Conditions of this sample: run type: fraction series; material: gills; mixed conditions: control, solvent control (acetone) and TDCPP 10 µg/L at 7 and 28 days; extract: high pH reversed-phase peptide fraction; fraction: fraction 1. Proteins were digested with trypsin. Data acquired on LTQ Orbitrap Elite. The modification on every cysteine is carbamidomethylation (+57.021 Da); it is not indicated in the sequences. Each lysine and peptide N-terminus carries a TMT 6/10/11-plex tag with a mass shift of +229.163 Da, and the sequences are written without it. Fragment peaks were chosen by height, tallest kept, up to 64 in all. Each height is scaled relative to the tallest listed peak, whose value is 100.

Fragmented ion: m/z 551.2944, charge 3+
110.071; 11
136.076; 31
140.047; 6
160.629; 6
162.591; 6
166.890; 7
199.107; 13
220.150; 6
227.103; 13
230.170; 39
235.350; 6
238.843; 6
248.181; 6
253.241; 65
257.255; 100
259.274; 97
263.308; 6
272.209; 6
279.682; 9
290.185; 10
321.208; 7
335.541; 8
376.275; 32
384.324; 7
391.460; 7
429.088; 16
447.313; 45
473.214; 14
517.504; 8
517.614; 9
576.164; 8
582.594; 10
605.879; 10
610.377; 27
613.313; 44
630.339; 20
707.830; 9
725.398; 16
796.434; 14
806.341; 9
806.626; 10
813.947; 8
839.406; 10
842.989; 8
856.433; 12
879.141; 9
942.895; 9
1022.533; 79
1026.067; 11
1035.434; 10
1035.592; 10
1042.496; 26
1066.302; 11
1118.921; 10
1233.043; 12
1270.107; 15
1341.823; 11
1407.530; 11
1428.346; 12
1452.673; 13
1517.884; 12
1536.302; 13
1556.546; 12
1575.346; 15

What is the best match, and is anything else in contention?
REDPEADYAK
Certainty: 0.99

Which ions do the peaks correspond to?
1022.533 [y(7)]; 447.313 [y(2)]; 613.313 [b(3)-17]; 230.170 [tag ion]; 376.275 [y(1)]; 136.076 [imm. Y]; 610.377 [y(3)]; 1042.496 [b(7)]; 630.339 [b(3)]; 725.398 [y(4)]; 796.434 [y(5)]; 856.433 [b(5)]; 839.406 [b(5)-17]